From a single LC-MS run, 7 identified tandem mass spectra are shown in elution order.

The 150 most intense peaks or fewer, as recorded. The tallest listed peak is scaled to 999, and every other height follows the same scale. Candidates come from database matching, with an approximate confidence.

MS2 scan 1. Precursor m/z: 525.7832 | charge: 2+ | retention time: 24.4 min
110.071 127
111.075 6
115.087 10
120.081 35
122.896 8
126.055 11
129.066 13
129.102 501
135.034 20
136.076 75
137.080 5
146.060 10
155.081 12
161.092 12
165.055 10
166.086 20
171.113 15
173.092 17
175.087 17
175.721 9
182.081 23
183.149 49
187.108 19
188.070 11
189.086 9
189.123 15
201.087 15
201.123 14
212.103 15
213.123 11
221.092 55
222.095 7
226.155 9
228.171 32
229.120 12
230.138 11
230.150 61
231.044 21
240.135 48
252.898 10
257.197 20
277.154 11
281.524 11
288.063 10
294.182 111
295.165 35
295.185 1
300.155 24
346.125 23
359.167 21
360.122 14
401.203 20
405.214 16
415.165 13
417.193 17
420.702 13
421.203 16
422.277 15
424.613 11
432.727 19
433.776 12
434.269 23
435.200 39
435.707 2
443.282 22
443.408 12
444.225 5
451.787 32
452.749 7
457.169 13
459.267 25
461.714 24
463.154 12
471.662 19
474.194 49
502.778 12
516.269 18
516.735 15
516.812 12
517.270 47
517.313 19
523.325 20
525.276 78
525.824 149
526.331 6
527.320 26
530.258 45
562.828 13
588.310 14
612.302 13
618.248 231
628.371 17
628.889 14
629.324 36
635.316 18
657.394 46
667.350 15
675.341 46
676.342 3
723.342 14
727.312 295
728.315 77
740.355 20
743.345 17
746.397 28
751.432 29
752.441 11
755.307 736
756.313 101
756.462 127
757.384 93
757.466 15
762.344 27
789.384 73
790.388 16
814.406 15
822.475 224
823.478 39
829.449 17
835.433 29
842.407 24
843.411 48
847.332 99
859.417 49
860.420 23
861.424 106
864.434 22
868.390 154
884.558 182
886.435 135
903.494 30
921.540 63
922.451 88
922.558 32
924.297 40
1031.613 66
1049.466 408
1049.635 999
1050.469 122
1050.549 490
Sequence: KSAQDVQKF
Posterior probability: 0.90
Mods: none; Calculated monoisotopic mass: 1049.5506 Da; Intensity explained: 6%; Taxon: Homo sapiens
Assignments:
ion	m/z
imm F	120.081
y1+	166.086
y2-NH3+	277.154
y2+	294.182
y2+ M+1	295.185
y3-NH3+	405.214
precursor-NH3++	517.270
b5+	530.258
b6-NH3+	612.302
b6+	629.324
b7-NH3+	740.355
b7+	757.384
y7+	835.433

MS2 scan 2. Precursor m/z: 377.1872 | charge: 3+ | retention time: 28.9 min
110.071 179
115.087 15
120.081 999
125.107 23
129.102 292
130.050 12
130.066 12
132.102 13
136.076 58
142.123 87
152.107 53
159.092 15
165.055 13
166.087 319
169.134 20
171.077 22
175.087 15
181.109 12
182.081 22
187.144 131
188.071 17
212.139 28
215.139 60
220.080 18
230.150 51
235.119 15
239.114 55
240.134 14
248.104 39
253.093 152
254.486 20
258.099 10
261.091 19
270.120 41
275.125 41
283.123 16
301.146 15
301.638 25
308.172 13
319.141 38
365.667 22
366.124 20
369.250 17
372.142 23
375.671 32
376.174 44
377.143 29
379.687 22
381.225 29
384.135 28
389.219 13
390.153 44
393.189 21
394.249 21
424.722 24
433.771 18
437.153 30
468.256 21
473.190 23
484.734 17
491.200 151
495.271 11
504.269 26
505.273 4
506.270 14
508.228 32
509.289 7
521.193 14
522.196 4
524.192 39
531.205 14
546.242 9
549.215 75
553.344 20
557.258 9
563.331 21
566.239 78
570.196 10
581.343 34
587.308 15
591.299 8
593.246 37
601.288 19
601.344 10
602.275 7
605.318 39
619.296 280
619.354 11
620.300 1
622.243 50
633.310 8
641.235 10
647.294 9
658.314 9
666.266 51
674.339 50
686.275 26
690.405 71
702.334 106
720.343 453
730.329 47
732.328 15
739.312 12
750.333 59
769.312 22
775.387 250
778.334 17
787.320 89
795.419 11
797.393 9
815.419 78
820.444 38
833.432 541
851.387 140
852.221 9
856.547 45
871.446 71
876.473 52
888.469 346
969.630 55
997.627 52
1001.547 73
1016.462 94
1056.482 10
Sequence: LTKTHHDMF
Posterior probability: 0.99
Mods: none; Calculated monoisotopic mass: 1128.5386 Da; Intensity explained: 41%; Taxon: Homo sapiens
Assignments:
ion	m/z
imm H	110.071
imm F	120.081
y1+	166.087
a2+	187.144
b2+	215.139
internal THH	376.174
internal HDM	384.135
internal HHD	390.153
internal TKTH	468.256
internal THHD	491.200
internal KTHH	504.269
internal KTHH M+1	505.273
internal HHDM	521.193
internal HHDM M+1	522.196
y4-H2O+	531.205
y4+	549.215
a5+	553.344
b5-H2O+	563.331
b5+	581.343
y5+	686.275
y6-H2O+	769.312
y6+	787.320
b7-H2O+	815.419
b7+	833.432
y8+	1016.462

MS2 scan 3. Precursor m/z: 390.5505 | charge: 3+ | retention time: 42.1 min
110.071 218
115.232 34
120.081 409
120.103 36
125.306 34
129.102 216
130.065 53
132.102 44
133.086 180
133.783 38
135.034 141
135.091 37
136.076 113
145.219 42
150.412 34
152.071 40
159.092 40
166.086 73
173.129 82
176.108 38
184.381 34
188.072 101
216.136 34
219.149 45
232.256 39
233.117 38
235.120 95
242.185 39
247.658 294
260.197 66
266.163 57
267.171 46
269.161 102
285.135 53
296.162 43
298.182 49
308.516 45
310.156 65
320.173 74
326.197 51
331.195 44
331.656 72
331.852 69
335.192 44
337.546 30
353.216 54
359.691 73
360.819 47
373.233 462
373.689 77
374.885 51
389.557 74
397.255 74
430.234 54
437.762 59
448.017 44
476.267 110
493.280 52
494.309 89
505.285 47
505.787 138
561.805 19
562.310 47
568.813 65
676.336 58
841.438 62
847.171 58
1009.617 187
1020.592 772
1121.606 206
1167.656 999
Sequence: KSLTMDPHKL
Posterior probability: 0.90
Mods: none; Calculated monoisotopic mass: 1168.6274 Da; Intensity explained: 12%; Taxon: Homo sapiens
Assignments:
ion	m/z
imm H	110.071
y1+	132.102
b2+	216.136
y2-H2O+	242.185
y4++	247.658
y2+	260.197
y3+	397.255
y4+	494.309
b6+	676.336

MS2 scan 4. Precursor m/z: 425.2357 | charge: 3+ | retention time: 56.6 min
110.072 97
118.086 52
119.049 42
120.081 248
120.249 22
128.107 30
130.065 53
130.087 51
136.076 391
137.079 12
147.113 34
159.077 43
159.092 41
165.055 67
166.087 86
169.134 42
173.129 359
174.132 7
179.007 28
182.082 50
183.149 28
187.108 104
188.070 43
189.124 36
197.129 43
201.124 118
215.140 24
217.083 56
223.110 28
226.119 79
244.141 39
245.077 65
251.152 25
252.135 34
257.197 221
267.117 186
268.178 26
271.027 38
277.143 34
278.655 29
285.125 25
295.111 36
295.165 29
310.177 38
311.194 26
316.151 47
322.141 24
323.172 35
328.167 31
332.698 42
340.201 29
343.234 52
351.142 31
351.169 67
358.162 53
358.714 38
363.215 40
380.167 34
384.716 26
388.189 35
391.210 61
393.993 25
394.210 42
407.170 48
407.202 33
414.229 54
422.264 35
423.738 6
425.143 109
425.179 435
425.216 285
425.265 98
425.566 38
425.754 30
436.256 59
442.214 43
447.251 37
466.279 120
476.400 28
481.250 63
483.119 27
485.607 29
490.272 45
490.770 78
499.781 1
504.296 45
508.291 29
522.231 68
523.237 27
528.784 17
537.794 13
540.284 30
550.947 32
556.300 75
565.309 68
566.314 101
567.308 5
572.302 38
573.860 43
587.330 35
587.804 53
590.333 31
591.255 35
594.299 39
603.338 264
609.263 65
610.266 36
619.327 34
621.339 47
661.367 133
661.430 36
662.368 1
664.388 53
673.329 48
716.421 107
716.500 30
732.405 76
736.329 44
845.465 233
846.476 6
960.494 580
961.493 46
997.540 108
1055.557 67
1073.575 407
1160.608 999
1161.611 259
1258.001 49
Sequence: LSLDELHRKY
Posterior probability: 0.99
Mods: none; Calculated monoisotopic mass: 1272.6826 Da; Intensity explained: 45%; Taxon: Homo sapiens
Assignments:
ion	m/z
imm H	110.072
imm Y	136.076
imm Y M+1	137.079
a2+	173.129
a2+ M+1	174.132
y1+	182.082
b2+	201.124
internal DE-CO	217.083
internal DE	245.077
internal LH	251.152
y2+	310.177
internal SLD	316.151
internal LDE	358.162
y5++	358.714
y6-H2O++	414.229
internal HRK	422.264
y3+	466.279
y8-NH3++	528.784
y4+	603.338
y5+	716.421
y6+	845.465
y6+ M+1	846.476
y7+	960.494
y7+ M+1	961.493
y8-H2O+	1055.557
y8+	1073.575
y9+	1160.608
y9+ M+1	1161.611

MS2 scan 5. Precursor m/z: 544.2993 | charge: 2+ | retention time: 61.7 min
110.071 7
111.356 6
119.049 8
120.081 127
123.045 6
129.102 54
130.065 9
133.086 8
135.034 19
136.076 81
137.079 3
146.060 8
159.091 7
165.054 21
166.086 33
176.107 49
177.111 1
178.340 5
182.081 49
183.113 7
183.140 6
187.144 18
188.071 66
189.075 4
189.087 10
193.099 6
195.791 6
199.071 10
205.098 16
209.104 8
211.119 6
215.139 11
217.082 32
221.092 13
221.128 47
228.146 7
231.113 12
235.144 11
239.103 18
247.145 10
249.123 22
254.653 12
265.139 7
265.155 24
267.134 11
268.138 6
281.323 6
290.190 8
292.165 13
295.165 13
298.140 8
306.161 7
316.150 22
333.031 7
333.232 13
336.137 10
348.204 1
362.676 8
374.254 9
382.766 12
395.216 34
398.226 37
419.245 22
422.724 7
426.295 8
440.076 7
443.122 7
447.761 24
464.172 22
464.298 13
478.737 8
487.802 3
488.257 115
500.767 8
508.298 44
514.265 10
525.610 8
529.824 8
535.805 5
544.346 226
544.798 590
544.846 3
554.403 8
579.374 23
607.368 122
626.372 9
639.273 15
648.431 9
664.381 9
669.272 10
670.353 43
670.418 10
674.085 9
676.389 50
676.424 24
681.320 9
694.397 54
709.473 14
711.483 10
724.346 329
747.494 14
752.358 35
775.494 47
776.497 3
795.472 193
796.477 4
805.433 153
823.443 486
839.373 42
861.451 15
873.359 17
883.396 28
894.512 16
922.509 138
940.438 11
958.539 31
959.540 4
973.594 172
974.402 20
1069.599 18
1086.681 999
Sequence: RTHLVSEVF
Posterior probability: 0.99
Mods: none; Calculated monoisotopic mass: 1086.5822 Da; Intensity explained: 25%; Taxon: Homo sapiens
Assignments:
ion	m/z
imm H	110.071
imm F	120.081
y1+	166.086
y2-H2O+	247.145
b4++	254.653
y2+	265.155
internal VSE-H2O	298.140
internal VSE	316.150
b3+	395.216
b4+	508.298
a5+	579.374
b5+	607.368
b6-H2O+	676.389
b6+	694.397
b7-H2O+	805.433
b7+	823.443
a8+	894.512
b8+	922.509

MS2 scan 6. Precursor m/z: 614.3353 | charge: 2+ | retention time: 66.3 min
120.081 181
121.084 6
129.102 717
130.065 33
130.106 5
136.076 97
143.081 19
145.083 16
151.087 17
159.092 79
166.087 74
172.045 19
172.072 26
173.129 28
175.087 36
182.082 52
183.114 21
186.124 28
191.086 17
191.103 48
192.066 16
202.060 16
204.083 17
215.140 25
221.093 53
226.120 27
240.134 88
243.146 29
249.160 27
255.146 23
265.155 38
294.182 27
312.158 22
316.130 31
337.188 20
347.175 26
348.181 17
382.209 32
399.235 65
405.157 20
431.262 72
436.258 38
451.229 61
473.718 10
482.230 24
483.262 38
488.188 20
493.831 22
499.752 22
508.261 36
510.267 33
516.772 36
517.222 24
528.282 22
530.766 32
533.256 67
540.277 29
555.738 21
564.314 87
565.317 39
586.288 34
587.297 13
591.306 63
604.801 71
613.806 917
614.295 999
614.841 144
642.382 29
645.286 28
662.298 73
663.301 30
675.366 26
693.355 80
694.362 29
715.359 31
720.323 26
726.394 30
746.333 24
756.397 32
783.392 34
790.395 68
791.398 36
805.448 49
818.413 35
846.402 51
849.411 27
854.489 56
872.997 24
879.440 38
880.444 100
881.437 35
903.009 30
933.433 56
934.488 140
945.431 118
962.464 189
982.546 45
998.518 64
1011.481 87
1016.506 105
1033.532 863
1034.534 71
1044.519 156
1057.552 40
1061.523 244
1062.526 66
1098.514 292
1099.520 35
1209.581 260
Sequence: KTIEGIYEKF
Posterior probability: 0.90
Mods: none; Calculated monoisotopic mass: 1226.6547 Da; Intensity explained: 9%; Taxon: Homo sapiens
Assignments:
ion	m/z
imm F	120.081
imm F M+1	121.084
imm Y	136.076
y1+	166.087
b5++	265.155
y2+	294.182
y4+	586.288
b6+	642.382
y6+	756.397
b7+	805.448
b8+	934.488
y8+	998.518
Likely co-fragmented peptide: KSMWEKGNVF, 2+, precursor 613.31. Ions: b3+ 347.175, b4+ 533.256, y5+ 564.314, b5+ 662.298, y6+ 693.355, b6+ 790.395, y7+ 879.440

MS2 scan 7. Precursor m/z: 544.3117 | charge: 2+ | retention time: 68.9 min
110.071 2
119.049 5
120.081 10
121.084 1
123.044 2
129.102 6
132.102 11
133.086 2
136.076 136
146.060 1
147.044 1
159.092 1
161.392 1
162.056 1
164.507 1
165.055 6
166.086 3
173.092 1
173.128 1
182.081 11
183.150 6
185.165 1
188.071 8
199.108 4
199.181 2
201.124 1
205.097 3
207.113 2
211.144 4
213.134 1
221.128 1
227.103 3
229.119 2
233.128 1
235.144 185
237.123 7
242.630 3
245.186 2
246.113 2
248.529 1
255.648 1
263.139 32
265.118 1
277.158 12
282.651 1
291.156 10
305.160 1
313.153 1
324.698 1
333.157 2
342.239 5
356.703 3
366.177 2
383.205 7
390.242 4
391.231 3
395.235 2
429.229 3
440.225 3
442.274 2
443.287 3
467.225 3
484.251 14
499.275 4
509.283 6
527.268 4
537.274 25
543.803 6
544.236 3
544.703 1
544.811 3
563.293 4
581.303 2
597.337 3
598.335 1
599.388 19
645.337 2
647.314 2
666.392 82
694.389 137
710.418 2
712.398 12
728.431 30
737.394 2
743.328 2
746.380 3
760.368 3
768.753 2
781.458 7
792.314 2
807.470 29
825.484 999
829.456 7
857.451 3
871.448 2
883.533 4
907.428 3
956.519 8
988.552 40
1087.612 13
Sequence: VYPERTPLL
Posterior probability: 0.99
Mods: none; Calculated monoisotopic mass: 1086.6073 Da; Intensity explained: 83%; Taxon: Homo sapiens
Assignments:
ion	m/z
y1+	132.102
imm Y	136.076
internal PL-CO	183.150
internal TP	199.108
internal PL	211.144
internal PE	227.103
a2+	235.144
y2+	245.186
b2+	263.139
y3+	342.239
internal PER	383.205
y4+	443.287
internal PERT	484.251
internal PERTP	581.303
y5+	599.388
b5+	645.337
internal PERTPL	694.389
y6-H2O+	710.418
y6+	728.431
b6+	746.380
y7-H2O+	807.470
y7+	825.484
b8+	956.519
y8+	988.552
precursor+	1087.612

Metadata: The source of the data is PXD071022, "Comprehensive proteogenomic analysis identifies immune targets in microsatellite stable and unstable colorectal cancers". The biological source of the sample is Homo sapiens. Experimental condition: material: primary tumor tissue (colon); clinical group: colorectal adenocarcinoma; extract: HLA class I peptides (W6/32 immunoprecipitation). The workflow contained no protease digestion step. Run on Orbitrap Ascend.